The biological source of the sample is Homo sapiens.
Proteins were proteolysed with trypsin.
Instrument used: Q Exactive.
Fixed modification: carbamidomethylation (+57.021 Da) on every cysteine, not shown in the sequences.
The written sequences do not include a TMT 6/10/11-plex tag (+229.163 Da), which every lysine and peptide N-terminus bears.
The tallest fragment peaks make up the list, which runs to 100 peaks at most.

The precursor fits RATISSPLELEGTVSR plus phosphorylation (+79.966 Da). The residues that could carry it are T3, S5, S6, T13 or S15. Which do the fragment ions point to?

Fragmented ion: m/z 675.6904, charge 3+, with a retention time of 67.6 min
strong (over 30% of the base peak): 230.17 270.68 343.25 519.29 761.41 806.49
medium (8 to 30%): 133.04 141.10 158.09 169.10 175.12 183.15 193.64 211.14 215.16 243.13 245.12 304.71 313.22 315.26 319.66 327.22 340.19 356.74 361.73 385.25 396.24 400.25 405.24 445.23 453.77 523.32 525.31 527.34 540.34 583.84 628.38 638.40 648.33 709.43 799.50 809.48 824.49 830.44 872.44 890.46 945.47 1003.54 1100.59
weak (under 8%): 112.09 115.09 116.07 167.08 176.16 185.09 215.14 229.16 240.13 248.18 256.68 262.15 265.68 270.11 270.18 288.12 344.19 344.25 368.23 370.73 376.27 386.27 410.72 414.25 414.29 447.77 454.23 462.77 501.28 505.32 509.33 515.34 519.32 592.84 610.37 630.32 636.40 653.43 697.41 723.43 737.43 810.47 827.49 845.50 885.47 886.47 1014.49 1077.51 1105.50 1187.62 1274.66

The assignment to T3 agrees with b3^2 at 319.66 and y12 at 1274.66, while the assignment to S5 does not. The modification must be on T3, not on S6, to fit b3^2 at 319.66, y11 at 1187.62 and y12 at 1274.66. Evidence: y5 at 519.29, y6 at 648.33 and y7 at 761.41. Fits T3. Does not fit T13. Site = T3; peptide = RAT[Phospho]ISSPLELEGTVSR.

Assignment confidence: high, 99%
Matched peaks: 270.68 [b3-98^2], 519.29 [y5], 230.17 [whole tag], 761.41 [y7], 648.33 [y6], 890.46 [y8], 183.15 [int(PL-28)], 175.12 [y1], 327.22 [b4-98^2], 1100.59 [y10], 193.64 [b1^2], 211.14 [int(PL)], 1003.54 [y9], 540.34 [b3-98], 583.84 [b9-98^2], 340.19 [int(PLE)], 245.12 [y2-17], 319.66 [b3^2], 872.44 [y8-18], 243.13 [int(LE)], 158.09 [y1-17], 827.49 [b6-98], 370.73 [b5-98^2], 414.25 [b6-98^2], 229.16 [b2^2], 1187.62 [y11], 215.14 [int(LE-28)], 462.77 [b7-98^2], 653.43 [b4-98], 410.72 [b5-18^2], 1274.66 [y12], 112.09 [imm R-17], 630.32 [y6-18], 386.27 [b1], 167.08 [int(SP-18)], 185.09 [int(SP)], 262.15 [y2], 519.32 [b8-98^2], 501.28 [y5-18], 270.11 [int(EGT-18)], 454.23 [b6-18^2], 344.19 [y3-17], 288.12 [int(EGT)]